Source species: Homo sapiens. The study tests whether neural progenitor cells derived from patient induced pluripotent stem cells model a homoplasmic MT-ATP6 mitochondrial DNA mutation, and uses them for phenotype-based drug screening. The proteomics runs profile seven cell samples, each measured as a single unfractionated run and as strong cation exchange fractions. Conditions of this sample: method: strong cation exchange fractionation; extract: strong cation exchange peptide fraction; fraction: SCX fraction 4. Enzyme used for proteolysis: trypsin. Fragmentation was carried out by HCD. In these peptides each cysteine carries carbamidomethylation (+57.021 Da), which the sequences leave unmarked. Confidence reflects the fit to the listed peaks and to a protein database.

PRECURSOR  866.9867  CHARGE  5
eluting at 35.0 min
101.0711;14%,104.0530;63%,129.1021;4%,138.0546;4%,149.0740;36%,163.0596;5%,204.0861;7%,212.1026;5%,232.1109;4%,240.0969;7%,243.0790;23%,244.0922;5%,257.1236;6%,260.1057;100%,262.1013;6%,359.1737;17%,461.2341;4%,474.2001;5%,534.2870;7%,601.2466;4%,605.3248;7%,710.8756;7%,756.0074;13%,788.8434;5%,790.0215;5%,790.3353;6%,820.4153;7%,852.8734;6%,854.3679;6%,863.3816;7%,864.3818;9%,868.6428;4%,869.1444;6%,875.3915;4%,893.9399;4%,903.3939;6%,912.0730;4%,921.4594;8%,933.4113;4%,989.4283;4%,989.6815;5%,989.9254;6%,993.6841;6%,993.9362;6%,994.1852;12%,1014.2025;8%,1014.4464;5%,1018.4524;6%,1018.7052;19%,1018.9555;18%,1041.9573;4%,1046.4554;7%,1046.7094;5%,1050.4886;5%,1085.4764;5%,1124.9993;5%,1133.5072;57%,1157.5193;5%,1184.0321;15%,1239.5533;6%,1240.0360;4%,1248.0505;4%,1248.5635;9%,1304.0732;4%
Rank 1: MQVDQEEPHVEEQQQQTPAENKAESEEMETSQAGSKDK via the M+1 peak (probable, 90%)
PTMs: none
Source protein: Heat shock 70 kDa protein 4 (HSPA4, P34932)
Protein positions: 522-559
Organism: Homo sapiens
Measured neutral mass: 4329.897 Da (M+1 peak)
Interpreted peaks: {"260.1057": "b2", "104.0530": "M immonium", "1133.5072": "y21++", "243.0790": "b2-NH3", "359.1737": "b3", "1184.0321": "y22++", "101.0711": "Q immonium", "756.0074": "y21+++", "921.4594": "y9", "820.4153": "y8", "534.2870": "y5", "1046.4554": "y28+++", "605.3248": "y6", "863.3816": "parent-NH3^5", "1239.5533": "y23-NH3++", "854.3679": "b14++", "790.3353": "b13++", "257.1236": "int QQ", "1124.9993": "y21-NH3++", "474.2001": "b4", "244.0922": "int DQ", "1157.5193": "y31+++", "461.2341": "y9++", "232.1109": "a2", "129.1021": "y1-H2O", "1248.0505": "y23++"}